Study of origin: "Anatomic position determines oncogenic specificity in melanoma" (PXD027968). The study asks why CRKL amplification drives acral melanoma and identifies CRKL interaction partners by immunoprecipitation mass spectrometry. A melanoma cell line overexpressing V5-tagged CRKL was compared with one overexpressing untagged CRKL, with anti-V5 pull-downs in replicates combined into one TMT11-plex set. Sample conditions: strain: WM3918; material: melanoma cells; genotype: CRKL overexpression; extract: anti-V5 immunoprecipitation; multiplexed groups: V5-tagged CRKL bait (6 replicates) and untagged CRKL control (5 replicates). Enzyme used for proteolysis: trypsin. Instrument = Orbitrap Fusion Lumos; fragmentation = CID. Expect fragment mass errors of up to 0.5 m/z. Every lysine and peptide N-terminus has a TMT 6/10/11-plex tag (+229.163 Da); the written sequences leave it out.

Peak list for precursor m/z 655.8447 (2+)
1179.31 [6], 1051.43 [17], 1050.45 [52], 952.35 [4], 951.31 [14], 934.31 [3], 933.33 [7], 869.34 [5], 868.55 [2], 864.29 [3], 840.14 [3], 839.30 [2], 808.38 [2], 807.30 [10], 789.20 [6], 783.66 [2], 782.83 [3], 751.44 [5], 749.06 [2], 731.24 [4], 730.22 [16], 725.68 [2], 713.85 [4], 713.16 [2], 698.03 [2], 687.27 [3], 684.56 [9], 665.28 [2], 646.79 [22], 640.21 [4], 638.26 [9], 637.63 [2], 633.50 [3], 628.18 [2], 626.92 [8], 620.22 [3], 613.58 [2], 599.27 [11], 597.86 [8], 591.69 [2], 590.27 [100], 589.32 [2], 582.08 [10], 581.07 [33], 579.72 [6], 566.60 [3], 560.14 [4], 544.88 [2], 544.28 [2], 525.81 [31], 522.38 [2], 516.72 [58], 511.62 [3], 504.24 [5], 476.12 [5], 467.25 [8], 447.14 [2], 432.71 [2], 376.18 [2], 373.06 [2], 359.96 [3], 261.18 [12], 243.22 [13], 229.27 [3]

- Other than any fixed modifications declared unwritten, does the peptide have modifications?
  No modification to report.

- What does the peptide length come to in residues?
  10 residues.

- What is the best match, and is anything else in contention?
  FGFPEGSVEL (almost certain, 99%)

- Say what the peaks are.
  y2: 261.18
y3: 359.96
y4: 447.14
y5: 504.24
b3: 581.07
b3 M+1: 582.08
p-H2O^2: 646.79
y7: 730.22
y7 M+1: 731.24
b5-H2O: 789.20
b5: 807.30
b5 M+1: 808.38
b6: 864.29
b7-H2O: 933.33
b7: 951.31
b7 M+1: 952.35
b8: 1050.45
b8 M+1: 1051.43

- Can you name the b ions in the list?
  b3, b5, b6, b7 and b8.

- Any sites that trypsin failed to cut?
  The peptide contains none.